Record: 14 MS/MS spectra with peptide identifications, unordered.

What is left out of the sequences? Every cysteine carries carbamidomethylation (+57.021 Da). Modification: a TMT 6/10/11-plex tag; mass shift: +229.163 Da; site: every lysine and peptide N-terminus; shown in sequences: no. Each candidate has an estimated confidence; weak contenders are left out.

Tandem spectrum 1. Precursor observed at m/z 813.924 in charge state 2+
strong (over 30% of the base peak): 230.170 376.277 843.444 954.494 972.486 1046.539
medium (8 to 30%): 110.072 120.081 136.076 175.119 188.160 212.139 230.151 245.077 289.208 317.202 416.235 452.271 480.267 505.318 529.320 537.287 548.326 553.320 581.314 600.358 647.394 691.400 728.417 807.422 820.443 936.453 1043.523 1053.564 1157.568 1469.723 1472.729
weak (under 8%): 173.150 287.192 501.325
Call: SYTPEEWEK (very strong, 99%)
Matched peaks: 136.076 [immonium Y], 230.170 [tag ion], 289.208 [a1], 317.202 [b1], 376.277 [y1], 452.271 [a2], 480.267 [b2], 505.318 [y2], 553.320 [a3], 581.314 [b3], 691.400 [y3], 820.443 [y4], 936.453 [b6], 1046.539 [y6]

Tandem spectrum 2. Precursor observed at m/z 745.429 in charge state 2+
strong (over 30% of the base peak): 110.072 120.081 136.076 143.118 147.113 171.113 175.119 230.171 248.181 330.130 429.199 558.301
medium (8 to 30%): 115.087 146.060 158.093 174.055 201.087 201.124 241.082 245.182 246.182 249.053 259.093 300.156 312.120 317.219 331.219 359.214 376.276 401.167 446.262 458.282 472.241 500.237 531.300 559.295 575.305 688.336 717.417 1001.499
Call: EAEELAELK (strong, 90%)
Matched peaks: 230.171 [tag ion], 331.219 [a1], 359.214 [b1], 376.276 [y1], 531.300 [a3], 559.295 [b3], 688.336 [b4], 1001.499 [b7]

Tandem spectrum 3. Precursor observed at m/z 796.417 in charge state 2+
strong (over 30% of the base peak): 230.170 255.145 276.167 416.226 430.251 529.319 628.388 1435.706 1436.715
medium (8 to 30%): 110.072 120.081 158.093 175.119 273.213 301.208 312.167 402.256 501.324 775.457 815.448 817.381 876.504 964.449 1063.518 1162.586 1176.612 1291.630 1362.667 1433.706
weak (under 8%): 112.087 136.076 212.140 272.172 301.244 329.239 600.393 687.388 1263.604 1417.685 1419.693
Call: VETQQLCLDTR (strong, 90%)
Matched peaks: 112.087 [immonium R-17], 158.093 [y1-17], 175.119 [y1], 230.170 [tag ion], 276.167 [y2], 301.244 [a1], 329.239 [b1], 687.388 [b4], 815.448 [b5], 1263.604 [y10]

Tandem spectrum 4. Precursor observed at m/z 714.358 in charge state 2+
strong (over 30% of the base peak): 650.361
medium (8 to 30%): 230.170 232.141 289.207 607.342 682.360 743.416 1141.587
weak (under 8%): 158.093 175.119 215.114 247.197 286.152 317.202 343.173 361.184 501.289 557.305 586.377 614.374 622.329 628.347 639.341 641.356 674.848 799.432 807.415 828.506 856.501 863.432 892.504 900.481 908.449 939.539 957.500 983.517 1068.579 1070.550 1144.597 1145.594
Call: SM(+15.99)TIEIM(+15.99)EGR (very strong, 99%)
Matched peaks: 158.093 [y1-17], 175.119 [y1], 215.114 [y2-17], 230.170 [tag ion], 232.141 [y2], 289.207 [a1], 317.202 [b1], 343.173 [y3-18], 361.184 [y3], 501.289 [b3-64], 557.305 [y5-64], 614.374 [b4-64], 682.360 [p-64(2+)], 743.416 [b5-64], 799.432 [y7-64], 807.415 [b5], 856.501 [b6-64], 863.432 [y7], 900.481 [y8-64]

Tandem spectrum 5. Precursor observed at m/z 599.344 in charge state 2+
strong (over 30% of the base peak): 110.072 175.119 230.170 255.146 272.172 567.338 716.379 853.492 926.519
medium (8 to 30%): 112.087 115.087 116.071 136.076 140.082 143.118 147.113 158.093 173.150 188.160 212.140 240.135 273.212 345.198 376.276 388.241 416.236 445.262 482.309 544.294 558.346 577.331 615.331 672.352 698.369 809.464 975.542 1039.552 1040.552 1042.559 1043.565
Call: DAQATPLPR (very strong, 99%)
Matched peaks: 112.087 [immonium R-17], 158.093 [y1-17], 175.119 [y1], 230.170 [tag ion], 255.146 [y2-17], 272.172 [y2], 345.198 [b1], 388.241 [a2], 416.236 [b2], 482.309 [y4], 544.294 [b3], 615.331 [b4], 698.369 [b5-18], 716.379 [b5], 853.492 [y8], 926.519 [b7]

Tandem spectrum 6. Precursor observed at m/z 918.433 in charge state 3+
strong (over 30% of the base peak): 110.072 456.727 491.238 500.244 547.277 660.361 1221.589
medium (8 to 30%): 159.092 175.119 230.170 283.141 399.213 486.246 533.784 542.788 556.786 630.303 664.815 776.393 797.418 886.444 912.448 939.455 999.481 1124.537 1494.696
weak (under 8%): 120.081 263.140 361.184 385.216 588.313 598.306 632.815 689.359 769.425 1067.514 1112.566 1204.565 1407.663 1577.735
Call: MADLHDSIM(+15.99)SWPGQYSTQVGER (very strong, 99%)
Matched peaks: 110.072 [immonium H], 159.092 [immonium W], 175.119 [y1], 230.170 [tag ion], 283.141 [int PGQ], 361.184 [y3], 399.213 [b5(2+)], 456.727 [b6(2+)], 491.238 [b7-18(2+)], 500.244 [b7(2+)], 547.277 [b3], 556.786 [b8(2+)], 588.313 [y5], 630.303 [b9(2+)], 660.361 [b4], 664.815 [b10-18(2+)], 689.359 [y6], 769.425 [a5], 776.393 [y7], 797.418 [b5], 912.448 [b6], 939.455 [y8], 999.481 [b7], 1067.514 [y9], 1112.566 [b8], 1124.537 [y10], 1204.565 [y11-17], 1221.589 [y11], 1407.663 [y12], 1494.696 [y13], 1577.735 [y14-64]

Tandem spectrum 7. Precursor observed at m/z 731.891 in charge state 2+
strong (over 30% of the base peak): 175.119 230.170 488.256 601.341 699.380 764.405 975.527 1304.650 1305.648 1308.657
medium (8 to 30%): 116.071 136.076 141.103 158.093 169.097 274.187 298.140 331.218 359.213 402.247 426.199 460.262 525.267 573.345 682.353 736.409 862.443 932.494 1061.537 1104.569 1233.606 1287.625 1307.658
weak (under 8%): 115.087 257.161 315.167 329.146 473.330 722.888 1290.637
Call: EELYPAEQVR (very strong, 99%)
Matched peaks: 136.076 [immonium Y], 141.103 [int PA-28], 158.093 [y1-17], 169.097 [int PA], 175.119 [y1], 230.170 [tag ion], 257.161 [y2-17], 274.187 [y2], 298.140 [int PAE], 329.146 [int AEQ], 331.218 [a1], 359.213 [b1], 402.247 [y3], 426.199 [int PAEQ], 460.262 [a2], 488.256 [b2], 525.267 [int PAEQV], 573.345 [a3], 601.341 [b3], 682.353 [y6-17], 699.380 [y6], 722.888 [p-18(2+)], 736.409 [a4], 764.405 [b4], 862.443 [y7], 932.494 [b6], 975.527 [y8], 1061.537 [b7], 1104.569 [y9]

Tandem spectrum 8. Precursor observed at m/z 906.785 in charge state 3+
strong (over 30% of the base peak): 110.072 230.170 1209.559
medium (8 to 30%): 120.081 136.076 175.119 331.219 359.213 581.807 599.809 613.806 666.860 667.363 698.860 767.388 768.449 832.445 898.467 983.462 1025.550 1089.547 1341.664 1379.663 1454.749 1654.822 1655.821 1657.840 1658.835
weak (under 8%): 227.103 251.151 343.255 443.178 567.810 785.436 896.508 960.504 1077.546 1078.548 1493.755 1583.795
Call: LM(+15.99)NLDQEHLGIPETDFSCVVR (very strong, 99%)
Matched peaks: 110.072 [immonium H], 120.081 [immonium F], 175.119 [y1], 227.103 [int PE], 230.170 [tag ion], 251.151 [int HL], 343.255 [b1], 443.178 [int PETD], 613.806 [b8(2+)], 698.860 [b10(2+)], 767.388 [y6], 768.449 [b5-64], 832.445 [b5], 896.508 [b6-64], 960.504 [b6], 983.462 [y8], 1025.550 [b7-64], 1089.547 [b7], 1209.559 [y10], 1379.663 [y12]

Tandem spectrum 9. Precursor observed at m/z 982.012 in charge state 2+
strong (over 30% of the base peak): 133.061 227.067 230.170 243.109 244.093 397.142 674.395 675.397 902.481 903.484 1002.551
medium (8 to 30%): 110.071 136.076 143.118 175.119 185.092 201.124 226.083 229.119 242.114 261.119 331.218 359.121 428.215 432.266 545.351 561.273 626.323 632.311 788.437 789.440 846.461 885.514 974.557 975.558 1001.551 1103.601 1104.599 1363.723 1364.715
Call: TTLENGGVTTTGILDQN (very strong, 99%)
Matched peaks: 133.061 [y1], 230.170 [tag ion], 243.109 [y2-18], 244.093 [y2-17], 261.119 [y2], 331.218 [b1], 359.121 [y3-17], 432.266 [b2], 545.351 [b3], 674.395 [b4], 788.437 [b5], 902.481 [b7], 1001.551 [b8]

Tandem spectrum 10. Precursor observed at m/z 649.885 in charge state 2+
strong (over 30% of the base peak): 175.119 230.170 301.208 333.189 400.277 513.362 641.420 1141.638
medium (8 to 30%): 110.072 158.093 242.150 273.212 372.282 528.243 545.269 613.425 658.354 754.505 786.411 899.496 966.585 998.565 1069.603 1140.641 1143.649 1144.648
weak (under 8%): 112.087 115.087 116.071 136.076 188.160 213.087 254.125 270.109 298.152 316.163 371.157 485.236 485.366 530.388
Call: AVIQLPDGTR (very strong, 99%)
Matched peaks: 112.087 [immonium R-17], 158.093 [y1-17], 175.119 [y1], 213.087 [int PD], 230.170 [tag ion], 242.150 [int IQ], 270.109 [int PDG], 273.212 [a1], 301.208 [b1], 316.163 [y3-17], 333.189 [y3], 371.157 [int PDGT], 372.282 [a2], 400.277 [b2], 485.366 [a3], 513.362 [b3], 528.243 [y5-17], 545.269 [y5], 613.425 [a4], 641.420 [b4], 658.354 [y6], 754.505 [b5], 786.411 [y7], 899.496 [y8], 966.585 [b7], 998.565 [y9]

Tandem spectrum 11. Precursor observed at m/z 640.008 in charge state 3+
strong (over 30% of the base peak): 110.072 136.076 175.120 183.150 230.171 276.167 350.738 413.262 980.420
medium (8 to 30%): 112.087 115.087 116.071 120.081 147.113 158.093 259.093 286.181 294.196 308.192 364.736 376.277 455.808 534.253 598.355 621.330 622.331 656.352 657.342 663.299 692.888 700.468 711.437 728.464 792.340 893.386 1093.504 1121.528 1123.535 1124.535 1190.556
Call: RQTLPISTEEEETR (very strong, 99%)
Matched peaks: 112.087 [immonium R-17], 158.093 [y1-17], 175.120 [y1], 230.171 [tag ion], 259.093 [int EE], 276.167 [y2], 308.192 [b3(2+)], 364.736 [b4(2+)], 413.262 [b5(2+)], 534.253 [y4], 598.355 [b3-17], 663.299 [y5], 692.888 [b10(2+)], 700.468 [a4], 711.437 [b4-17], 728.464 [b4], 792.340 [y6], 893.386 [y7], 980.420 [y8], 1093.504 [y9], 1190.556 [y10]

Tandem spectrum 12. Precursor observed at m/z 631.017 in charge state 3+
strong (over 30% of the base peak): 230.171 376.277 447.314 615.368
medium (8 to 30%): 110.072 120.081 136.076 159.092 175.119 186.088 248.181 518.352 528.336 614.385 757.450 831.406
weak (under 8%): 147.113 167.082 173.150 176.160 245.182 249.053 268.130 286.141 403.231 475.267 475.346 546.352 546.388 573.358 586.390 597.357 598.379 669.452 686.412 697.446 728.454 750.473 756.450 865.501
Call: ALVDGAWVDSSNAK (strong, 90%)
Matched peaks: 159.092 [immonium W], 230.171 [tag ion], 376.277 [y1], 447.314 [y2], 475.267 [y7(2+)], 728.454 [a6], 756.450 [b6]

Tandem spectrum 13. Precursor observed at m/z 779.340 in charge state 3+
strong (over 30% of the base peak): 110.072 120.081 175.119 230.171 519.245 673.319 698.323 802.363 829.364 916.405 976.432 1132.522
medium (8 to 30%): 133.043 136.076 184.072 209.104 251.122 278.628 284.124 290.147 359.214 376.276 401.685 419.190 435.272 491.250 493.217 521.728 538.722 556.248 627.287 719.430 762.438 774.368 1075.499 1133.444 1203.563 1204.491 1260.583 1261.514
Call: ECPGENCGAGVFMAAHEDR (very strong, 99%)
Matched peaks: 110.072 [immonium H], 120.081 [immonium F], 133.043 [immonium C(cam)], 175.119 [y1], 209.104 [int AH], 230.171 [tag ion], 278.628 [y4(2+)], 284.124 [int PGE], 290.147 [y2], 359.214 [b1], 419.190 [y3], 491.250 [a2], 519.245 [b2], 556.248 [y4], 627.287 [y5], 673.319 [b4], 698.323 [y6], 774.368 [a5], 802.363 [b5], 829.364 [y7], 916.405 [b6], 976.432 [y8], 1075.499 [y9], 1132.522 [y10], 1203.563 [y11], 1204.491 [b9], 1260.583 [y12], 1261.514 [b10]

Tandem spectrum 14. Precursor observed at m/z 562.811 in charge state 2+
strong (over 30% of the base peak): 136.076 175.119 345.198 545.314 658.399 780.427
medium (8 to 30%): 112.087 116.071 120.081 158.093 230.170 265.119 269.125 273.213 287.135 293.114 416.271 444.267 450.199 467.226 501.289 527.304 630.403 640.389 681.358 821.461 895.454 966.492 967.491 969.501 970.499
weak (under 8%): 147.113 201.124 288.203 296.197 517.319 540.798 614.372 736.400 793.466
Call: DVTIYER (very strong, 99%)
Matched peaks: 112.087 [immonium R-17], 136.076 [immonium Y], 158.093 [y1-17], 175.119 [y1], 201.124 [int VT], 230.170 [tag ion], 265.119 [int YE-28], 287.135 [y2-17], 293.114 [int YE], 345.198 [b1], 416.271 [a2], 444.267 [b2], 450.199 [y3-17], 467.226 [y3], 517.319 [a3], 527.304 [b3-18], 545.314 [b3], 630.403 [a4], 640.389 [b4-18], 658.399 [b4], 681.358 [y5], 780.427 [y6], 793.466 [a5], 821.461 [b5]

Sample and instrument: This one is from Drosophila melanogaster. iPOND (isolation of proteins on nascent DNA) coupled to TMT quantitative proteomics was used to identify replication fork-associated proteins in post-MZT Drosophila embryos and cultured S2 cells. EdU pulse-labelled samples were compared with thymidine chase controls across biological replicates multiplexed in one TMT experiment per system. Experimental condition: extract: iPOND streptavidin pull-down of EdU-labelled nascent chromatin; multiplexed conditions: EdU pulse and thymidine chase replicates. Protein cleavage by trypsin. Method used for fragmentation: HCD.